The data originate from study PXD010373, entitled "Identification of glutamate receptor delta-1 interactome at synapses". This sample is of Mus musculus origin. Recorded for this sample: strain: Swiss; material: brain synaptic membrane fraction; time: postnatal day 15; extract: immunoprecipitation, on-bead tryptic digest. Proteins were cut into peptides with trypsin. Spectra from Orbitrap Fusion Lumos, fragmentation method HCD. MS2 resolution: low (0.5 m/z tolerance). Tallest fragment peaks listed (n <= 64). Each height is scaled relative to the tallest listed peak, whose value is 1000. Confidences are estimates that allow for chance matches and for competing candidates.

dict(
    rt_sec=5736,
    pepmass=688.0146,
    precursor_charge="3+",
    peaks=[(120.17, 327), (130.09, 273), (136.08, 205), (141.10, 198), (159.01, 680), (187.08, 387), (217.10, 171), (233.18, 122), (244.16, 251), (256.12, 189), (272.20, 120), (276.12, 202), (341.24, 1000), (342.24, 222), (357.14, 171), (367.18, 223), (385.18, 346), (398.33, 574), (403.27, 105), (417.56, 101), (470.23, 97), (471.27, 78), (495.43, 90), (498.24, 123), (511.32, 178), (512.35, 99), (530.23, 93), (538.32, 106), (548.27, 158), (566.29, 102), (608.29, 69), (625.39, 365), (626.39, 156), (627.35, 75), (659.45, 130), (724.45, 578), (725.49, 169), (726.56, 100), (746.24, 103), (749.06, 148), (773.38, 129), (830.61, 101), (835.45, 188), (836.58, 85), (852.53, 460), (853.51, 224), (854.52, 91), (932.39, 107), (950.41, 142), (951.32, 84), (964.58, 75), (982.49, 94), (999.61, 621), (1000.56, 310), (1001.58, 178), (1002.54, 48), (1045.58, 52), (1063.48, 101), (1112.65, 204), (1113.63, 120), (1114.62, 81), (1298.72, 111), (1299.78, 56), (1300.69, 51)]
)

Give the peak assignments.
y2	244.16
y3	341.24
y4	398.33
y5	511.32
y6	625.39
y7	724.45
y8	852.53
y9	999.61
y10	1112.65
y11	1298.72
y13 2+	749.06
y14 2+	830.61
b2	187.08
b4	403.27
b5	566.29
b8	950.41
b9	1063.48
y1-NH3	130.09
y6-NH3	608.29
y8-NH3	835.45
b3-H2O	256.12
b4-H2O	385.18
b7-H2O	746.24
b8-H2O	932.39
b9-H2O	1045.58
Imm-F	120.17
Imm-Y	136.08
y6 iso1	626.39
y7 iso1	725.49
y8-NH3 iso1	836.58
y8 iso1	853.51
b8 iso1	951.32
y9 iso1	1000.56
y10 iso1	1113.63
y11 iso1	1299.78

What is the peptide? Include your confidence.
ADSEYPTWLFQVNLGPPK [confident]

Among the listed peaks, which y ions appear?
y2, y3, y4, y5, y6, y7, y8, y9, y10, y11, y13 and y14.

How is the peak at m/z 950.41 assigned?
At m/z 950.41 the ion is b8, which denotes the first 8 residues (ADSEYPTW), charge 1+.

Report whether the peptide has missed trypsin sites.
Zero.

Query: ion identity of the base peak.
m/z 341.24 corresponds to y3, i.e. the last 3 residues (PPK), charge 1+.